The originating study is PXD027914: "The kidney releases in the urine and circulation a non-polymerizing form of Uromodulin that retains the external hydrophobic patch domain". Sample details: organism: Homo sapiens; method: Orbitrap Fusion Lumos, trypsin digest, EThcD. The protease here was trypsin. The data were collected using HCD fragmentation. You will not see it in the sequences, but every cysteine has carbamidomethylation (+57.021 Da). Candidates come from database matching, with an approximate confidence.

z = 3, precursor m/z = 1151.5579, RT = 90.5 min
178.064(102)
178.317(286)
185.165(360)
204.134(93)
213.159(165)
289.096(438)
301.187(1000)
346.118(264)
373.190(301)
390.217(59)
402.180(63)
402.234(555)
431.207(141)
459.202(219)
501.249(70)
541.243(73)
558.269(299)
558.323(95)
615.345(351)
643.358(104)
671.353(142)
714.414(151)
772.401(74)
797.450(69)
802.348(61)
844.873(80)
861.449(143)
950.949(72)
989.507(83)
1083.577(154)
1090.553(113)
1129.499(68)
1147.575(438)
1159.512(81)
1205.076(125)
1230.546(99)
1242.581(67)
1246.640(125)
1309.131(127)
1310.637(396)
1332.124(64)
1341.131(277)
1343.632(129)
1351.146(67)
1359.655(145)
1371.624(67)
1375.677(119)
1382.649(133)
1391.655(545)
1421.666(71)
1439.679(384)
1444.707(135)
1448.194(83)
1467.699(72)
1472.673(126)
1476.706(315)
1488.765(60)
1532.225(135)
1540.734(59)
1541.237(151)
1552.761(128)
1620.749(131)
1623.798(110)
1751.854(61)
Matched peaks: 204.134 is y2 +GK, 301.187 is y3 +P, 402.234 is y4 +T, 558.323 is y6 +GV, 615.345 is y7 +G, 714.414 is y8 +V, 861.449 is y9 +M[+15.9949], 989.507 is y10 +Q, 1090.553 is y11 +T, 1147.575 is y12 +G, 1310.637 is y13 +Y, 1439.679 is y14 +E, 1552.761 is y15 +I, 1623.798 is y16 +A, 1751.854 is y17 +Q, 1205.076 is y23++, 1341.131 is y26++ +GSQ, 1391.655 is y27++ +T, 1540.734 is y30++ +QGI, 1620.749 is y31++ +C, 213.159 is b2 +VI, 373.190 is b3 +C, 501.249 is b4 +Q, 558.269 is b5 +G, 671.353 is b6 +I, 772.401 is b7 +T, 950.949 is b18++, 797.450 is y9-CH4SO, 1083.577 is y12-CH4SO, 1246.640 is y13-CH4SO, 1375.677 is y14-CH4SO, 1421.666 is y14-H2O, 1488.765 is y15-CH4SO, 1309.131 is y26-CH4SO++, 1332.124 is y26-H2O++, 1359.655 is y27-CH4SO++, 1382.649 is y27-H2O++, 1532.225 is y30-NH3++, 541.243 is b5-NH3, 185.165 is a2, 643.358 is a6, 289.096 is internal-CQ, 346.118 is internal-CQG, 402.180 is internal-ICQ, 459.202 is internal-ICQG, 1541.237 is y30++ isotope
Proposed sequence: VICQGITGSQGSFHTQQAIEYGTQM[+15.9949]VGGVTPGK
Assignment confidence: uncertain, 50%
Alternatives: VICQGITGSQGSFHTQQALEYGTQM[+15.9949]VGGVTPGK (uncertain, 50%)